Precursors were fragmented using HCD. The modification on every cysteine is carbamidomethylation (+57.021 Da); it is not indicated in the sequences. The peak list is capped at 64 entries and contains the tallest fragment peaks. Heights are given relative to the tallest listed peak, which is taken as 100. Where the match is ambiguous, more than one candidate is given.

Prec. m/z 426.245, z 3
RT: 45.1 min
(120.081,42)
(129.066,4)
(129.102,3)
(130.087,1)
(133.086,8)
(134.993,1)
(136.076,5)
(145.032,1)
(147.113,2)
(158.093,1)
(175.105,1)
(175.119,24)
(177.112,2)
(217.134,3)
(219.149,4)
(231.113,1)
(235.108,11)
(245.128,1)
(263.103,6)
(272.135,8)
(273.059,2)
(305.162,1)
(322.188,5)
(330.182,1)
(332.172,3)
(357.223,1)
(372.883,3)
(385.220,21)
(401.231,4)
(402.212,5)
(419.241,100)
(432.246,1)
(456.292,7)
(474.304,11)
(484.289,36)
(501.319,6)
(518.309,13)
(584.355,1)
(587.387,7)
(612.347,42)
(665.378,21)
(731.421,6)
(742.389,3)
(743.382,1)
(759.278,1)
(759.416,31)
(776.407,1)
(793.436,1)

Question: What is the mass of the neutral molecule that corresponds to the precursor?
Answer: 1275.713 Da, from (m/z − 1.00728) × 3.

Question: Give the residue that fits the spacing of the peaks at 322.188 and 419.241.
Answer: It works out to 97.053, which fits proline (P) (residue mass 97.053).

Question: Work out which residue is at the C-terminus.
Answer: R, arginine.

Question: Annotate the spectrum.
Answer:
y1 +R 175.119
y2 +F 322.188
y3 +P 419.241
y4 +V 518.309
y5 +F 665.378
y6 +Q 793.436
b2 +RD 272.135
b3 +I 385.220
b4 +V 484.289
b5 +Q 612.347
b6 +F 759.416
y1-NH3 158.093
y2-NH3 305.162
y3-H2O 401.231
y3-NH3 402.212
y6-NH3 776.407
b6-NH3 742.389
a3 357.223
a4 456.292
a5 584.355
a6 731.421
int PF-CO 217.134
int PF 245.128
immonium F 120.081

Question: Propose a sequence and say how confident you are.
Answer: RDIVQFVPFR
Assignment confidence: high
Runners-up: none

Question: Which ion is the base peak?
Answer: Identity of m/z 419.241: y3 - the last 3 residues (PFR), charge 1+.

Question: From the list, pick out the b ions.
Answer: b2, b3, b4, b5 and b6.